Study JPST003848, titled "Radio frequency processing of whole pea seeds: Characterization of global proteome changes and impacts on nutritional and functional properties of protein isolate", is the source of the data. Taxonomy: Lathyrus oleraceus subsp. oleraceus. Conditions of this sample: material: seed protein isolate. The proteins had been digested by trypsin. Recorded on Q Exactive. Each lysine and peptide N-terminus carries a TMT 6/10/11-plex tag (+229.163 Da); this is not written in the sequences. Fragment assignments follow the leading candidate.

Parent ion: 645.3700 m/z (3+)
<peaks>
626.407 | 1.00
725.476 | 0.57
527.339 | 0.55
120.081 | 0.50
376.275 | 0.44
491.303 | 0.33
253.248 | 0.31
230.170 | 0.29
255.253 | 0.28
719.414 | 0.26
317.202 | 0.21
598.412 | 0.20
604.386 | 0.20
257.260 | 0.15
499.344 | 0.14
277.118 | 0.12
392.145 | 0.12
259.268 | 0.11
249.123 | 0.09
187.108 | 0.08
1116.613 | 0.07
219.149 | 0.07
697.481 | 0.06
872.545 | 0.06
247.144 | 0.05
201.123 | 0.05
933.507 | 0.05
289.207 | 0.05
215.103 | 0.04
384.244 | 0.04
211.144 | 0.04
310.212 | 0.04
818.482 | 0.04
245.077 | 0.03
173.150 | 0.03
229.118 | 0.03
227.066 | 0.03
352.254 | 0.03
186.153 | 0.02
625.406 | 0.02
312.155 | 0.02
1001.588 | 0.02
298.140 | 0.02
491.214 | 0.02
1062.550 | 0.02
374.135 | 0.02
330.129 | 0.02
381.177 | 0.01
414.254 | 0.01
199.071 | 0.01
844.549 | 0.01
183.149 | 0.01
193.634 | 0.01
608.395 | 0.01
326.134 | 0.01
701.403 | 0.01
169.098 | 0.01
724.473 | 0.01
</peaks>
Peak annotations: y1 = 376.275, y2 = 491.303, y3 = 604.386, y4 = 719.414, y5 = 818.482, y6 = 933.507, y7 = 1062.550, b1 = 317.202, b2 = 414.254, b3 = 527.339, b4 = 626.407, b5 = 725.476, b6 = 872.545, b7 = 1001.588, b8 = 1116.613, y4-H2O = 701.403, b4-H2O = 608.395, a1 = 289.207, a3 = 499.344, a4 = 598.412, a5 = 697.481, a6 = 844.549, int. PL-CO = 183.149, int. DV-CO = 187.108, int. DL-CO = 201.123, int. PL = 211.144, int. DV = 215.103, int. VF-CO = 219.149, int. ED-H2O = 227.066, int. DL = 229.118, int. ED = 245.077, int. VF = 247.144, int. FE-CO = 249.123, int. FE = 277.118, int. PLV = 310.212, int. DVD = 330.129, int. FED-H2O = 374.135, int. FED = 392.145, int. VFED = 491.214, imm. F = 120.081, cleaved tag = 230.170
Rank 1: SPLVVFEDVDLDK
Match confidence: almost certain
Chemical formula: C83[13C]8H146N16[15N]2O27 | Monoisotopic mass: 1933.0814 Da | Precursor error: +3.5 ppm | Share of listed intensity explained: 85% | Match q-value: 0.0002